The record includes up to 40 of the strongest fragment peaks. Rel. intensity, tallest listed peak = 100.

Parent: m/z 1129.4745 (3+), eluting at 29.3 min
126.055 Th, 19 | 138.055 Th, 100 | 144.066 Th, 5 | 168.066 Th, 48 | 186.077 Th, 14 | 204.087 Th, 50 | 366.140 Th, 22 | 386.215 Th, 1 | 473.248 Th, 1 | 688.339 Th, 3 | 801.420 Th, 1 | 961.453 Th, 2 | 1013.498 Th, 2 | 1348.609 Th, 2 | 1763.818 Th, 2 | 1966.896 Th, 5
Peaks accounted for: ox HexNAc fragment at 138.055, ox HexNAc fragment at 144.066, ox HexNAc-2H2O at 168.066, ox HexNAc-H2O at 186.077, ox HexNAc at 204.087, ox HexHexNAc at 366.140, y4 at 386.215, y5 at 473.248, y8 at 688.339, y9 at 801.420, y10 at 961.453, y13 at 1348.609, Y0 at 1763.818, Y1 at 1966.896
Match: NSTLC[Carbamidomethyl]NLC[Carbamidomethyl]IGSASGPGR, carrying an N-glycan of composition HexNAc4Hex5 (+1622.582 Da) at an undetermined site, 0.90

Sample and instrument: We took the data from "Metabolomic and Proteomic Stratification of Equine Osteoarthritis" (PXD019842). Species sampled: Equus caballus. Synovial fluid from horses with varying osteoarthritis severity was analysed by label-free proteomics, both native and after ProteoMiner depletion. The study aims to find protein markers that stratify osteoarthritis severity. Digestion: trypsin. Instrument used: Q Exactive.